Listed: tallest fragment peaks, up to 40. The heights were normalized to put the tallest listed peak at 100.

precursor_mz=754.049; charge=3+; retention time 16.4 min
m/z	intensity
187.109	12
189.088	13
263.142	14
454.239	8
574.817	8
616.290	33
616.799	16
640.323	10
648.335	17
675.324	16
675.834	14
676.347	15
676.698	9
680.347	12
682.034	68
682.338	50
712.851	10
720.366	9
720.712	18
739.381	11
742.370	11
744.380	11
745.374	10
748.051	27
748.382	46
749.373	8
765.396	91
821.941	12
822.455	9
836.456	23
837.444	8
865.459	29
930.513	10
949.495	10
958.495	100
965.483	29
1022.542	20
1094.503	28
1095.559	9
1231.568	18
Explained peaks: y7 at 765.40; y8 at 836.46; y9 at 965.48; y10 at 1094.50; y11 at 1231.57; y11++ at 616.29; y12++ at 680.35; y15++ at 821.94; y16++ at 865.46; y18++ at 958.50; y19++ at 1022.54; y19+++ at 682.03; y20+++ at 720.37; b12++ at 648.34; b13++ at 712.85; b14++ at 748.38; y18-H2O++ at 949.50; b11-H2O++ at 574.82; b14-H2O++ at 739.38; a2 at 189.09; parent-H2O+++ at 748.05; y11++ 13C at 616.80; y20+++ 13C at 720.71; y15++ 13C at 822.46
Call: TDKGESLGIKHEEAPGHRPTT (confident, 99%)
Mods: none
Calculated mass: 2259.1244 Da
Intensity explained: 75%
Cleavages seen: 11 of 20
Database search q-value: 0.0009
Measured neutral mass: 2259.125 Da
Residues whose order the peaks leave open: G4-E5, L7-I9, P15-T21

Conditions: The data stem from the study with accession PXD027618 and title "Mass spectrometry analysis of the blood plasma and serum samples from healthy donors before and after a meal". The sample was sourced from Homo sapiens. Conditions of this sample: material: blood serum; clinical group: healthy; extract: endogenous peptides (below 10 kDa ultrafiltrate, C18 desalted). Enzyme field: none; sample not digested. Instrument of acquisition: Q Exactive HF.